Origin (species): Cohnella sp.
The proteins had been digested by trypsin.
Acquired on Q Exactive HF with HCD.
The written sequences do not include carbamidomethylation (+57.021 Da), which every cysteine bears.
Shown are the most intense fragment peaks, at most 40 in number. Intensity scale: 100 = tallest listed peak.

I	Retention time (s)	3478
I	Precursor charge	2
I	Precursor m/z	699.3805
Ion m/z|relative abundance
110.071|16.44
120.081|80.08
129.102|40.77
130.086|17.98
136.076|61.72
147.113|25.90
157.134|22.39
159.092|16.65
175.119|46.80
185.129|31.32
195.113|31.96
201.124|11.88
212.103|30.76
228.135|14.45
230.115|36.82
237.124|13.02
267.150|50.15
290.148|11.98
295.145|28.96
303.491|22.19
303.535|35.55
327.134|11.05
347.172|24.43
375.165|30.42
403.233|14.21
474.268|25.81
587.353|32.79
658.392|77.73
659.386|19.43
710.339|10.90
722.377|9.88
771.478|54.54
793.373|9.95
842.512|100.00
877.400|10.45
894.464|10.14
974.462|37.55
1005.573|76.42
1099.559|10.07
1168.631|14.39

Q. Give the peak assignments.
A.
- imm. Y, 136.076
- internal AI-CO, 157.134
- y1, 175.119
- internal AI, 185.129
- b3-H2O, 212.103
- b3, 230.115
- y2, 290.148
- internal YY, 327.134
- b4-H2O, 375.165
- y3, 403.233
- y4, 474.268
- y5, 587.353
- y6, 658.392
- y7, 771.478
- y8, 842.512
- y9, 1005.573
- y10, 1168.631

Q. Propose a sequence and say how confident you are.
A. GATYYAIALALDR (0.99)

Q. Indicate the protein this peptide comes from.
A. L-lactate dehydrogenase (ldh, A0A3D9KT28, Cohnella phaseoli), residues 225 to 237; it is shared, with other genes numbering 1.

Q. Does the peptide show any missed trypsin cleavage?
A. None were missed.

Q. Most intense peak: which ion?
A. m/z 842.512, ion y8, the last 8 residues (AIALALDR), charge 1+.

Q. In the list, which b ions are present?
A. b3.